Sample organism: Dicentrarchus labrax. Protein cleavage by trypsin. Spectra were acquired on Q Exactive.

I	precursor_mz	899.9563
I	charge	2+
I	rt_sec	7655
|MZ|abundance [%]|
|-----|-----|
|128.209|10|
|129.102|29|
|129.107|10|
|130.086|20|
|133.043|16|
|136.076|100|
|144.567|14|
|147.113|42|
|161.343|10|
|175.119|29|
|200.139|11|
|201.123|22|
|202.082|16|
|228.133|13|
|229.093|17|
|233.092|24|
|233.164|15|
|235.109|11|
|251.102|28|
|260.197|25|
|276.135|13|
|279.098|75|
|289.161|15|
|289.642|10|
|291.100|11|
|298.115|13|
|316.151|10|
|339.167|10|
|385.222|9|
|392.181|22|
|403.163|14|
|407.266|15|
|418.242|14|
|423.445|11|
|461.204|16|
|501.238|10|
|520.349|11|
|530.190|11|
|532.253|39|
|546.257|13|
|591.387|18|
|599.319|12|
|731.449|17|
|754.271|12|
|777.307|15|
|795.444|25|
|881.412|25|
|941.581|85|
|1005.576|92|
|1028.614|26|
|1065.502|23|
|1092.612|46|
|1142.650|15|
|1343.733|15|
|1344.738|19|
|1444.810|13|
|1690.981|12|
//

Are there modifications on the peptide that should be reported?
Yes. Mods: oxidation on M11.

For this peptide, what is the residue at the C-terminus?
Lysine, symbol K.

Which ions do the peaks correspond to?
147.113,y1+ +K
260.197,y2+ +L
407.266,y3+ +F
520.349,y4+ +L
591.387,y5+ +A
795.444,y7+ +GM[+15.9949]
1005.576,y9+ +PL
1092.612,y10+ +S
279.098,b2+ +YD
392.181,b3+ +L
129.102,y1-H2O+
130.086,y1-NH3+
731.449,y7-CH4SO+
941.581,y9-CH4SO+
1028.614,y10-CH4SO+
1142.650,y11-CH4SO+
1343.733,y13-CH4SO+
461.204,b4-H2O+
777.307,b7-NH3+
251.102,a2+
201.123,internal LS
202.082,internal SN
229.093,internal NN
316.151,internal DLS
599.319,internal PLGM[+15.9949]AL
136.076,imm. Y
1344.738,y13-CH4SO+ M+1

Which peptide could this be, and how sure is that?
YDLSNNSPLGM[+15.9949]ALFLK
Chance of being right: 99%

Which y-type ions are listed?
y1, y2, y3, y4, y5, y7, y9 and y10.